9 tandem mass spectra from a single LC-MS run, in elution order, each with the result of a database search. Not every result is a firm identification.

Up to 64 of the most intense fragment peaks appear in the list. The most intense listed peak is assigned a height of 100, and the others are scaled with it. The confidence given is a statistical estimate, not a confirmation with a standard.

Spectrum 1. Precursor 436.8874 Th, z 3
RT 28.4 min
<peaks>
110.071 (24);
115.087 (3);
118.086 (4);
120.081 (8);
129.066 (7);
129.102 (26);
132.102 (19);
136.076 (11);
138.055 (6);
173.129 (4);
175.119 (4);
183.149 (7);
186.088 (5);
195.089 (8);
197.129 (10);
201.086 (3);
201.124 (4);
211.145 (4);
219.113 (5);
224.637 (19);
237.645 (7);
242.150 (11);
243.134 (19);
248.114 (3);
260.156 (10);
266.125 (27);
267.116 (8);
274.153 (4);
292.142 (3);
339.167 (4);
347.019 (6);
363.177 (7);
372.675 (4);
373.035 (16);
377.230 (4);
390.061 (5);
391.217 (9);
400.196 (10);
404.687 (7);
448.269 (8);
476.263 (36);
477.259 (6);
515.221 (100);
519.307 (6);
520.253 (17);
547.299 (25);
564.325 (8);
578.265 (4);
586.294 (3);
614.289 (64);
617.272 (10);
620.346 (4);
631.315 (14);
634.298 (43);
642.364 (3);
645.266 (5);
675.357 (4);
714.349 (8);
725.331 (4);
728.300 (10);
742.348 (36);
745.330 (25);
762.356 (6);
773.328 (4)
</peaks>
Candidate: AGHPLAQNERCL - 99%
Modified residues: none
Formula: C54H89N19O17S
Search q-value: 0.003
Fragment ions:
- y1, 132.102
- y3, 391.217
- y4, 520.253
- y5, 634.298
- y6, 762.356
- b2, 129.066
- b3, 266.125
- b4, 363.177
- b5, 476.263
- b6, 547.299
- b6++, 274.153
- b7, 675.357
- y5-NH3, 617.272
- y6-NH3, 745.330
- y6-H2O++, 372.675
- b3-H2O, 248.114
- a5, 448.269
- a6, 519.307
- int(GHP), 292.142
- int(NER), 400.196
- imm. H, 110.071

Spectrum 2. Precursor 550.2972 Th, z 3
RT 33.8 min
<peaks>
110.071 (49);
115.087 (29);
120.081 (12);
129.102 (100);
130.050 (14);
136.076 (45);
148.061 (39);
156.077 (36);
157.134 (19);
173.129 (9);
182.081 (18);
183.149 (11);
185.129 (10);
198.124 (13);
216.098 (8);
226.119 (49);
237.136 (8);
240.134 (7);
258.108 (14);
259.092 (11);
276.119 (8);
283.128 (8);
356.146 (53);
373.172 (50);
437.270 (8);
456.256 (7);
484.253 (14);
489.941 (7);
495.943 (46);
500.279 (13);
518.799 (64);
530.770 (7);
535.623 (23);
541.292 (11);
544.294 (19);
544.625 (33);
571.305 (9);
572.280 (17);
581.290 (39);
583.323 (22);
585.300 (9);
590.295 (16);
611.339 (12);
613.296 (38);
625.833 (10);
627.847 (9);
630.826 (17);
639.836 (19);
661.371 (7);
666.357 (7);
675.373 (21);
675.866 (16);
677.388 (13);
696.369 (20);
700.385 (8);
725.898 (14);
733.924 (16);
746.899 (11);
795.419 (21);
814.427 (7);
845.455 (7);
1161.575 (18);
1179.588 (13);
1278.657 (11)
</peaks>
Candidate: RTPEEIRRISQTY - 95%
Modified residues: none
Formula: C70H117N23O23
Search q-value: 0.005
Fragment ions:
- y1, 182.081
- y2, 283.128
- y8++, 518.799
- y9++, 583.323
- y11++, 696.369
- y12++, 746.899
- b4, 484.253
- b5, 613.296
- b10-NH3++, 611.339
- b11-NH3++, 675.373
- b12-NH3++, 725.898
- a4, 456.256
- a5, 585.300
- prec-H2O+++, 544.294
- prec-NH3+++, 544.625
- int(PEE), 356.146
- imm. Y, 136.076
Likely also present: KKNPMTNYTTVPQE (3+, m/z 550.94): y1 148.061, y2 276.119, y3 373.172, b6 700.385, b7 814.427, b10 1179.588, b11 1278.657

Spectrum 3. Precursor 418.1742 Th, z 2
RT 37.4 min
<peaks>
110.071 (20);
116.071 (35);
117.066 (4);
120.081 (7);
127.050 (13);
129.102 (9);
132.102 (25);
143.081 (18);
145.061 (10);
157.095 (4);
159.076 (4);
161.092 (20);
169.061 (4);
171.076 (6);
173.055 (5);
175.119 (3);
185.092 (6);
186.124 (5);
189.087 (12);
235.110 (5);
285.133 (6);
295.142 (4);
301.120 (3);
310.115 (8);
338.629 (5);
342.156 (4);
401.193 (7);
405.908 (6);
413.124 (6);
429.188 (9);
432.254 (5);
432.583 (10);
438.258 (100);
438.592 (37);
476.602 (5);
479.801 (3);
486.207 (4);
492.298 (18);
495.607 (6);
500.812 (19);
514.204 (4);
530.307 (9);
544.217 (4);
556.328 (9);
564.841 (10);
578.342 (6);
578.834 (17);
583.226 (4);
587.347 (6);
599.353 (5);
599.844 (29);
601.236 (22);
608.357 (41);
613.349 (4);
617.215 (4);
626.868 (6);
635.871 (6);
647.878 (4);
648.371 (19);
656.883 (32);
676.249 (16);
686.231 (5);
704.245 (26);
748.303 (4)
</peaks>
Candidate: SGFHGDCL - 98%
Modified residues: none
Formula: C35H50N10O12S
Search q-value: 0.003
Fragment ions:
- y1, 132.102
- y2, 235.110
- y5, 544.217
- y7, 748.303
- b2, 145.061
- b4, 429.188
- b5, 486.207
- b6, 601.236
- b6++, 301.120
- b7, 704.245
- b2-H2O, 127.050
- b6-H2O, 583.226
- b7-H2O, 686.231
- a2, 117.066
- a4, 401.193
- a7, 676.249
- int(HGD), 310.115
- int(GFH), 342.156
- int(HGDC), 413.124
- imm. H, 110.071
- imm. F, 120.081

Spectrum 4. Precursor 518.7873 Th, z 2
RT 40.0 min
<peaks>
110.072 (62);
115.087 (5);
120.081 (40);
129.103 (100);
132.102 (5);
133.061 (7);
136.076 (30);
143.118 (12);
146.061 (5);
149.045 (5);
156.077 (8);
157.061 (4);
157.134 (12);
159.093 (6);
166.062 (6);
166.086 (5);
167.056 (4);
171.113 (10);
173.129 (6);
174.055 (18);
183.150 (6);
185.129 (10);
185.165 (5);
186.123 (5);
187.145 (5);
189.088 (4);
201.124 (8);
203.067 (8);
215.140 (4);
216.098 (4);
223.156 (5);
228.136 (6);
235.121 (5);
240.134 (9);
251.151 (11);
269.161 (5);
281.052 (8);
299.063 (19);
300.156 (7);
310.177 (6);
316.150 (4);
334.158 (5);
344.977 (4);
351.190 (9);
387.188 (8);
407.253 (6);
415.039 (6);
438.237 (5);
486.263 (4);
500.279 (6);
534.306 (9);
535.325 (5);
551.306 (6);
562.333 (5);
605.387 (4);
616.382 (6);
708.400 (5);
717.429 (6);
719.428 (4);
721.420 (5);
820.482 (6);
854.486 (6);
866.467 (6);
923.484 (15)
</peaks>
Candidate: IGSELVQKY - 90%
Modified residues: none
Formula: C47H77N11O15
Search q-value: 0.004
Fragment ions:
- y2, 310.177
- y3, 438.237
- y7, 866.467
- y8, 923.484
- b2, 171.113
- b4, 387.188
- b5, 500.279
- b3-H2O, 240.134
- a2, 143.118
- imm. Y, 136.076

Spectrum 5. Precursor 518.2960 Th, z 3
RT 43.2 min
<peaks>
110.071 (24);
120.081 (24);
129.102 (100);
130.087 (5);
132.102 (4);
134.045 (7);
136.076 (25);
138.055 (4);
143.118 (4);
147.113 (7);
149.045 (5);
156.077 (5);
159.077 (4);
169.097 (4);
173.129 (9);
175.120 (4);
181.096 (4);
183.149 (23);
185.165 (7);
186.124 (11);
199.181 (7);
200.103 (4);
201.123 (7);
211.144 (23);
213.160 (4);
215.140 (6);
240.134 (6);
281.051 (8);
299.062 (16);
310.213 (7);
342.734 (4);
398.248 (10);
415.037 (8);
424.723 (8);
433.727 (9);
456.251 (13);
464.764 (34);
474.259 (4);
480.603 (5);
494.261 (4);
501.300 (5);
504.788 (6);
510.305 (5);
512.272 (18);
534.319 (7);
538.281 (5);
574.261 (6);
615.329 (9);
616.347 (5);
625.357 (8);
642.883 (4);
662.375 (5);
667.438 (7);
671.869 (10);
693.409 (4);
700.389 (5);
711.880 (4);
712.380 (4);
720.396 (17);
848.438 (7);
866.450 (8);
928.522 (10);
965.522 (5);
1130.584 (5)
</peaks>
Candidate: IPLVSDPKRTIAQD - 90%
Modified residues: none
Formula: C68H117N19O22
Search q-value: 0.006
Fragment ions:
- y1, 134.045
- y8, 928.522
- y8++, 464.764
- y10, 1130.584
- y11++, 615.329
- y12++, 671.869
- y13++, 720.396
- y13+++, 480.603
- b2, 211.144
- b6, 625.357
- y8-NH3++, 456.251
- y13-NH3++, 711.880
- a2, 183.149
- int(PLV), 310.213
- int(PLVSD), 512.272
- y13-NH3++ M+1, 712.380

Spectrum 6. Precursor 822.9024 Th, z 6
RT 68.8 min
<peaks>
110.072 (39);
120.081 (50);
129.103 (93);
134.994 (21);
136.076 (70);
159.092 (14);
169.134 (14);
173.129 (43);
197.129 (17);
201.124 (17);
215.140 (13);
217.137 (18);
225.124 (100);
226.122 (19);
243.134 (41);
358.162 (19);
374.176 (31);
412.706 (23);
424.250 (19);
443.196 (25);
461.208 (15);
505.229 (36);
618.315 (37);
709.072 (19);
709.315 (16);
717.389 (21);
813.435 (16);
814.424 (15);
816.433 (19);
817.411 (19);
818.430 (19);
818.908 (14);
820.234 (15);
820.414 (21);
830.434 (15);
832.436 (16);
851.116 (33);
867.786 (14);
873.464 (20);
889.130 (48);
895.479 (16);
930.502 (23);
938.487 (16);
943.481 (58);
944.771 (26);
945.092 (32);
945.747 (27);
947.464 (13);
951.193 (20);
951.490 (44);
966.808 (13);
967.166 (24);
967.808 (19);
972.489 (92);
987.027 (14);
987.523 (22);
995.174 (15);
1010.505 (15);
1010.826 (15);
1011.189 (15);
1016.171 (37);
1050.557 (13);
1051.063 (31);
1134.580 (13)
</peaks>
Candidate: no confident match

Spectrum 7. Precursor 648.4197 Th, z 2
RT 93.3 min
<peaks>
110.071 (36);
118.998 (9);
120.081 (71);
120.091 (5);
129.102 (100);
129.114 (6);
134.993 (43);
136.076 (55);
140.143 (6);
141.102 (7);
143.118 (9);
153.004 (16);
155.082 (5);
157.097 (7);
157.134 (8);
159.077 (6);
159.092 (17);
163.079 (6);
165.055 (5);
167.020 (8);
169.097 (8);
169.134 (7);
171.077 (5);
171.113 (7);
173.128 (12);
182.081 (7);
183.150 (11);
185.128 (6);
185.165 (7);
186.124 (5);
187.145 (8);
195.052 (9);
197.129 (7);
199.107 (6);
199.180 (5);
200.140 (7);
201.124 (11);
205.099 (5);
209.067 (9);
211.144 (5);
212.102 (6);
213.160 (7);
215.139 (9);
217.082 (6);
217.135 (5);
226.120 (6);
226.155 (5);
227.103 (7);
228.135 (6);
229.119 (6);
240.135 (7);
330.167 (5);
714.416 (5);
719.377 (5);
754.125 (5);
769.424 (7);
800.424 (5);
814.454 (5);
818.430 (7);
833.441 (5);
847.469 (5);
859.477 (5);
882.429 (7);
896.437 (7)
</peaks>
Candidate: not identified

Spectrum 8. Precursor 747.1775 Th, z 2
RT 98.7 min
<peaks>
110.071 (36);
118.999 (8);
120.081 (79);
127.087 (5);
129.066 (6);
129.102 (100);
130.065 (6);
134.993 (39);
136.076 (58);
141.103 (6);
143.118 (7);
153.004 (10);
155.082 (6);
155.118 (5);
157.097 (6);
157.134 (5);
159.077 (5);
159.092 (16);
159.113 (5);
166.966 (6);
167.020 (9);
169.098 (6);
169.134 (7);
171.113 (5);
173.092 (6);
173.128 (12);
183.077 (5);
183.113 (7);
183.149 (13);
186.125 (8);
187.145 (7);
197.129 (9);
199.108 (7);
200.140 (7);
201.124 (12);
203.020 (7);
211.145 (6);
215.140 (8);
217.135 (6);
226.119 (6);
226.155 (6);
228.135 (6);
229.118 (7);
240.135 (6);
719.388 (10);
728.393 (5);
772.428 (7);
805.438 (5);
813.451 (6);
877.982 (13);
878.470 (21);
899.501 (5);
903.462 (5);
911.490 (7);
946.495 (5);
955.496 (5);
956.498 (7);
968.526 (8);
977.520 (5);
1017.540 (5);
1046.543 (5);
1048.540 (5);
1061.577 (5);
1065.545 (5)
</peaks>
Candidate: no reliable match

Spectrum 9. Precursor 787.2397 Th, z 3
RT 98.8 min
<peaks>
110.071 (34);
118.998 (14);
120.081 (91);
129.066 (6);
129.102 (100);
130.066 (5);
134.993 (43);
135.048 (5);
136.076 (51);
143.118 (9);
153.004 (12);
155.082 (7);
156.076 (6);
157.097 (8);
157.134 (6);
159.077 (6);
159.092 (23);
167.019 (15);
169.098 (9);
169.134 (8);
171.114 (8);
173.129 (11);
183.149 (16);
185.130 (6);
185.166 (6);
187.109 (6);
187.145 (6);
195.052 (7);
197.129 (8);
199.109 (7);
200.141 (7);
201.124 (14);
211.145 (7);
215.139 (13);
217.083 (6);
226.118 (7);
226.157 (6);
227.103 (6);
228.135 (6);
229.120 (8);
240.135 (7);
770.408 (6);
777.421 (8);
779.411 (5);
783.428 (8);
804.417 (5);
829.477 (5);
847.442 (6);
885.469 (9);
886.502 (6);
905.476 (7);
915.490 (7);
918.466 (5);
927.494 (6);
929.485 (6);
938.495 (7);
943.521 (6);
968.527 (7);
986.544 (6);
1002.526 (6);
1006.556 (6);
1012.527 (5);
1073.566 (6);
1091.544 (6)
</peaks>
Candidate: unassigned

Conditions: Species listed for the study: Escherichia coli and Homo sapiens. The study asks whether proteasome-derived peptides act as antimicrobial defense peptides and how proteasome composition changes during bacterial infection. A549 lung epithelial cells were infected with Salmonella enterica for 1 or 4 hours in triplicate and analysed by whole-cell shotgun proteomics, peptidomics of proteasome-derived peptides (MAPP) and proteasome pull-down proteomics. Conditions of this sample: strain: A549; material: cells. The workflow contained no protease digestion step. Which instrument and fragmentation? Orbitrap Exploris 480 and HCD.